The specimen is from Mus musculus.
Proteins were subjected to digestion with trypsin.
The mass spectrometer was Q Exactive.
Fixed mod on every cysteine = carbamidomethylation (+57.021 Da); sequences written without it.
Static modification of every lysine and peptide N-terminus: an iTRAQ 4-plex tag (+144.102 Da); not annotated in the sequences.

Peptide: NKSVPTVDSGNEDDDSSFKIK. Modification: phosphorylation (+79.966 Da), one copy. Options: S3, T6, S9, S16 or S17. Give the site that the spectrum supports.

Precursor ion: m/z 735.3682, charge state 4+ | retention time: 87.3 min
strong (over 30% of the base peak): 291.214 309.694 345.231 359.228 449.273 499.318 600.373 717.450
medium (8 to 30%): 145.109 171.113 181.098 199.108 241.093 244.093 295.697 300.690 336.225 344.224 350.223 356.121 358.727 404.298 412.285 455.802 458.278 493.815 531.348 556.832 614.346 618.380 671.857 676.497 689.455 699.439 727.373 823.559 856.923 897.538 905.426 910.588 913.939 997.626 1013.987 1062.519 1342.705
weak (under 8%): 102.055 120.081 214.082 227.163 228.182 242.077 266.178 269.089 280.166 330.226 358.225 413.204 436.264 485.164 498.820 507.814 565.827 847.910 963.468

Modified at S9: NKSVPTVDS(ph)GNEDDDSSFKIK. Evidence: b(6)^2 at 458.278 and b(7)^2 at 507.814. Fits S9. Does not fit T6. Evidence: b(3)^2 at 309.694, b(4)^2 at 359.228 and b(4) at 717.450. Fits S9. Does not fit S3. Placement on S9 fits y(6)^2 at 499.318, y(7)^2 at 556.832 and y(8)^2 at 614.346; placement on S16 does not.

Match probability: 0.98
Fragment assignments: 102.055: imm(E), 120.081: imm(F), 145.109: intact tag, 171.113: int PT-CO, 181.098: int PT-H2O, 199.108: int PT, 244.093: int NE, 266.178: b(2)^2, 291.214: y(1), 300.690: b(3)-H2O^2, 309.694: b(3)^2, 350.223: b(4)-H2O^2, 359.228: b(4)^2, 404.298: y(2), 412.285: y(4)^2, 413.204: int PTVD, 449.273: b(6)-H2O^2, 455.802: y(5)^2, 458.278: b(6)^2, 499.318: y(6)^2, 507.814: b(7)^2, 531.348: b(2), 556.832: y(7)^2, 600.373: b(3)-H2O, 614.346: y(8)^2, 618.380: b(3), 671.857: y(9)^2, 676.497: y(3), 689.455: a(4), 699.439: b(4)-H2O, 717.450: b(4), 727.373: y(10)-H2O^2, 823.559: y(4), 897.538: b(6)-H2O, 910.588: y(5), 913.939: y(14)-H3PO4^2, 963.468: y(15)-H3PO4^2, 997.626: y(6), 1013.987: y(16)-H3PO4^2, 1062.519: y(17)-H3PO4^2, 1342.705: y(9)